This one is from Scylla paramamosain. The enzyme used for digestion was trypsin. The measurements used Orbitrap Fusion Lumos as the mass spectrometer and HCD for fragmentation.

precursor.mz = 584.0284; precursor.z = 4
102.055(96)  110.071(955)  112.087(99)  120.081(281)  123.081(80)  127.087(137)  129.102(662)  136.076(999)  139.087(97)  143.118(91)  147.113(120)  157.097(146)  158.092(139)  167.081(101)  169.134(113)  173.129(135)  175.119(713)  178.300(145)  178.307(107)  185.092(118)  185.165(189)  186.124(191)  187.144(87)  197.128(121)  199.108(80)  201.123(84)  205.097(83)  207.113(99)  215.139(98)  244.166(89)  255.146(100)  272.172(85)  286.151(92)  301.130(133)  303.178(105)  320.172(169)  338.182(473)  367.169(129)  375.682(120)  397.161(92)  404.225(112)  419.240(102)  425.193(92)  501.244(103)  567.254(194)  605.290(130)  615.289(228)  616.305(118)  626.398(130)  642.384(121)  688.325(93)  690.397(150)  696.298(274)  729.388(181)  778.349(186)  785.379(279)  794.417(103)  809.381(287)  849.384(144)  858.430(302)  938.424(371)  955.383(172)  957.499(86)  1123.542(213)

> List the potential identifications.
SLHYNYALTM[+15.9949]GKEIEM[+31.9898]TQR, very likely, 90%

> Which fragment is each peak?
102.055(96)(E immonium)  110.071(955)(H immonium)  112.087(99)(R-NH3 immonium)  120.081(281)(?)  123.081(80)(?)  127.087(137)(?)  129.102(662)(?)  136.076(999)(Y immonium)  139.087(97)(?)  143.118(91)(?)  147.113(120)(?)  157.097(146)(?)  158.092(139)(y1-NH3)  167.081(101)(?)  169.134(113)(?)  173.129(135)(a2)  175.119(713)(y1)  178.300(145)(?)  178.307(107)(?)  185.092(118)(?)  185.165(189)(?)  186.124(191)(int(GK))  187.144(87)(int(LT-CO))  197.128(121)(int(LT-H2O))  199.108(80)(?)  201.123(84)(b2)  205.097(83)(?)  207.113(99)(?)  215.139(98)(int(LT))  244.166(89)(?)  255.146(100)(?)  272.172(85)(?)  286.151(92)(y2-NH3)  301.130(133)(int(HY))  303.178(105)(y2)  320.172(169)(b3-H2O)  338.182(473)(b3)  367.169(129)(?)  375.682(120)(?)  397.161(92)(?)  404.225(112)(y3)  419.240(102)(?)  425.193(92)(b7++)  501.244(103)(b4)  567.254(194)(y4)  605.290(130)(?)  615.289(228)(b5)  616.305(118)(?)  626.398(130)(?)  642.384(121)(?)  688.325(93)(?)  690.397(150)(?)  696.298(274)(y5)  729.388(181)(?)  778.349(186)(b6)  785.379(279)(?)  794.417(103)(?)  809.381(287)(y6)  849.384(144)(b7)  858.430(302)(?)  938.424(371)(y7)  955.383(172)(?)  957.499(86)(?)  1123.542(213)(y9)

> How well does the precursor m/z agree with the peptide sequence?
The computed m/z is 584.0280; the error is therefore +0.7 ppm.

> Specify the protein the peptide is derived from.
Discoidal lipoprotein and beta-glucan binding protein (A0A7T1ND56), residues 3204 to 3222 (other genes whose proteins hold it: 1).

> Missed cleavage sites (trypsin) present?
The missed-cleavage count is 1, with no cut after K12.